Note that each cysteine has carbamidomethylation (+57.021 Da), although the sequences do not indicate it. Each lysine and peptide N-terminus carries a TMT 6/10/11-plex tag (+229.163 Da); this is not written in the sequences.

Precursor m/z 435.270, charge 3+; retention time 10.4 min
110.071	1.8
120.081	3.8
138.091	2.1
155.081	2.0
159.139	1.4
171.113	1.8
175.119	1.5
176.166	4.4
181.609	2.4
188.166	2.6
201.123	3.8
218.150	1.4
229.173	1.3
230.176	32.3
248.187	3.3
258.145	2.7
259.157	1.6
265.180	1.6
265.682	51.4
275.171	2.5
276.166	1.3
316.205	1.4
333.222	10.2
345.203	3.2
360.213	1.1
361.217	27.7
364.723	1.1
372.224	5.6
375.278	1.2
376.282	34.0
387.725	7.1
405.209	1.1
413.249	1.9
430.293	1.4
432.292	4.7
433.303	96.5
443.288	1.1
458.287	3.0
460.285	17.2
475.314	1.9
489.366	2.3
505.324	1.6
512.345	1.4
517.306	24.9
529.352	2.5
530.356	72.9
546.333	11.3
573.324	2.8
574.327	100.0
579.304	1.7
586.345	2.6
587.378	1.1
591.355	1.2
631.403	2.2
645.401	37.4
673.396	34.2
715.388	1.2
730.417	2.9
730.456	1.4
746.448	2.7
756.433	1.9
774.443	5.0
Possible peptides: {"MVGGVTPGK": "confident"}
PTMs: only the fixed ones; Molecular formula: C52[13C]8H104N12[15N]2O15S; Calculated monoisotopic mass: 1302.7735 Da; Intensity explained: 81%; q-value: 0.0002; Measured neutral mass: 1302.788 Da
Peak labels: 376.282 -> y1 +K, 433.303 -> y2 +G, 530.356 -> y3 +P, 265.682 -> y3++, 631.403 -> y4 +T, 316.205 -> y4++, 361.217 -> b1 +M, 460.285 -> b2 +V, 517.306 -> b3 +G, 574.327 -> b4 +G, 673.396 -> b5 +V, 774.443 -> b6 +T, 512.345 -> y3-H2O, 756.433 -> b6-H2O, 333.222 -> a1, 432.292 -> a2, 546.333 -> a4, 645.401 -> a5, 746.448 -> a6, 155.081 -> internal PG

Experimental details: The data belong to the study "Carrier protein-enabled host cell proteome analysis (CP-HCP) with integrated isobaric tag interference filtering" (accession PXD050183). The sample originates from Escherichia coli. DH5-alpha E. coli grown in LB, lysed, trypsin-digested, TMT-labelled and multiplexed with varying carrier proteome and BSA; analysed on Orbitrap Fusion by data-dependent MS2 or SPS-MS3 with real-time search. The peptides result from digestion with trypsin. Acquisition: HCD on Orbitrap Fusion.